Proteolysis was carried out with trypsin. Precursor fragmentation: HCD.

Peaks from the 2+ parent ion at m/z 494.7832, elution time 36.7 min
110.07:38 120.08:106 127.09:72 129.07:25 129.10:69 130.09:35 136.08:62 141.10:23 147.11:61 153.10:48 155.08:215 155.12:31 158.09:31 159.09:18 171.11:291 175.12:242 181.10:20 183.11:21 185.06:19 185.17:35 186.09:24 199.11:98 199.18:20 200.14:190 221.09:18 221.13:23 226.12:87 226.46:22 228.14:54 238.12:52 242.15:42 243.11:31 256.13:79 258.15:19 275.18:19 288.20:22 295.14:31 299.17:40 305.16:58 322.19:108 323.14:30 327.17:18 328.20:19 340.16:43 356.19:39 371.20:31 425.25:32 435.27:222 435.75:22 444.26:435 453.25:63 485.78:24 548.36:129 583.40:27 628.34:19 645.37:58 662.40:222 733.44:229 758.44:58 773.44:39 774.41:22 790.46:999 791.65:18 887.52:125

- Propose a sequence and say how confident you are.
  1) TPGANIIFR 0.99

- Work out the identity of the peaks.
  120.08 imm(F), 127.09 int(PG-CO), 129.07 int(GA), 155.08 int(PG), 158.09 y1-NH3, 171.11 a2, 175.12 y1, 181.10 b2-H2O, 186.09 int(AN), 199.11 b2, 226.12 int(PGA), 228.14 a3, 238.12 b3-H2O, 243.11 int(GAN), 256.13 b3, 299.17 a4, 305.16 y2-NH3, 322.19 y2, 327.17 b4, 340.16 int(PGAN), 356.19 int(GANI), 435.27 y3, 435.75 y8-NH3^2, 444.26 y8^2, 453.25 int(PGANI), 485.78 p-H2O^2, 548.36 y4, 662.40 y5, 733.44 y6, 773.44 y7-NH3, 790.46 y7, 887.52 y8

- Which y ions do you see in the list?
  y1, y2, y3, y4, y5, y6, y7 and y8.

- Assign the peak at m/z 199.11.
  The ion b2 gives the peak at m/z 199.11; it corresponds to the first 2 residues (TP), charge 1+.

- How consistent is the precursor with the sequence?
  By calculation the m/z is 494.7824, which means an error of +1.7 ppm.

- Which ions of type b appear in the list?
  b2, b3 and b4.